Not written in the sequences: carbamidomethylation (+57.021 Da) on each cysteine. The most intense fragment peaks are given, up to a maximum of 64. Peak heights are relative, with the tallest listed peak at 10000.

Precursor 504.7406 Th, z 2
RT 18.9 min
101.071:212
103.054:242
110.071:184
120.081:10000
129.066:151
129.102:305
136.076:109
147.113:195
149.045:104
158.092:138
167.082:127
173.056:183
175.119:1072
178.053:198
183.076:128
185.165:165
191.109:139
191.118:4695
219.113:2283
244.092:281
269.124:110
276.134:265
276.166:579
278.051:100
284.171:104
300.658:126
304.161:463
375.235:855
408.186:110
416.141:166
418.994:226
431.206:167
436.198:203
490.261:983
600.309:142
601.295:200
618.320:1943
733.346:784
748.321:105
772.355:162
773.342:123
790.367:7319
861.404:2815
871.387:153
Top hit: FAGDQDVTR 99%
Chemical formula: C42H65N13O16 | Theoretical neutral mass: 1007.4672 Da | Error: -0.6 ppm | Share of listed intensity explained: 91% | Cleavages seen: 8 of 8 | Measured neutral mass: 1007.467 Da | Peptide ends: one end was not made by the enzyme | Order not shown by the fragments: none
Fragment ions: 175.119 = y1; 276.166 = y2; 375.235 = y3; 490.261 = y4; 618.320 = y5; 733.346 = y6; 790.367 = y7; 861.404 = y8; 431.206 = y8++; 219.113 = b2; 276.134 = b3; 158.092 = y1-NH3; 600.309 = y5-H2O; 601.295 = y5-NH3; 300.658 = y5-H2O++; 772.355 = y7-H2O; 773.342 = y7-NH3; 191.118 = a2; 129.066 = int(AG); 173.056 = int(GD); 244.092 = int(DQ); 416.141 = int(GDQD); 101.071 = immonium Q; 120.081 = immonium F

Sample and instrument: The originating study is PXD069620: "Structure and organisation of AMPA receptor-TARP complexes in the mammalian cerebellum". Organism: Sus scrofa domesticus. The sample: material: cerebellar synaptosome AMPA receptor complexes; treatment: GluA4 nanobody (Nb74) pull-down. Peptides were produced with trypsin as the protease. Fragment spectra were generated by HCD and measured on Q Exactive Plus.